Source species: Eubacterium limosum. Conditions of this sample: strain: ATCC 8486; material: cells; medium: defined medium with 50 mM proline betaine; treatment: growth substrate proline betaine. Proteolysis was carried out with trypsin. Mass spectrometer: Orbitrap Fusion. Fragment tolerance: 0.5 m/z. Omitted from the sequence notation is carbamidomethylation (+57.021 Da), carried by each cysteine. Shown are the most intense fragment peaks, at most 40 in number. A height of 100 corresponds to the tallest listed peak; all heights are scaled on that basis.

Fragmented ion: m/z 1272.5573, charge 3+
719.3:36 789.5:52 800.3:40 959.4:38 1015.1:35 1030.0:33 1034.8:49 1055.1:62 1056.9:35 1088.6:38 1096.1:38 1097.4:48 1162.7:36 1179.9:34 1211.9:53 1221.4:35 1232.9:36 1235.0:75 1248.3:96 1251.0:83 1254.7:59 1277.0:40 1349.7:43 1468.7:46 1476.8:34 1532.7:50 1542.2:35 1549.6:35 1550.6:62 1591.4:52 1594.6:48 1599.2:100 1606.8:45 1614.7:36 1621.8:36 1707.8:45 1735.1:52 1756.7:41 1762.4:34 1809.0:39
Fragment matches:
* 789.5 = y7
* 1097.4 = y19 2+
* 1248.3 = y22 2+ +EAT
* 1599.2 = y28 2+
* 1179.9 = y31 3+ +QNV
* 1476.8 = y13 or y26 2+
Leading candidate: M(ox)EQNVDETVKEEATEEQTTEEQTAEEAVEDVEK via the M+2 peak (toss-up)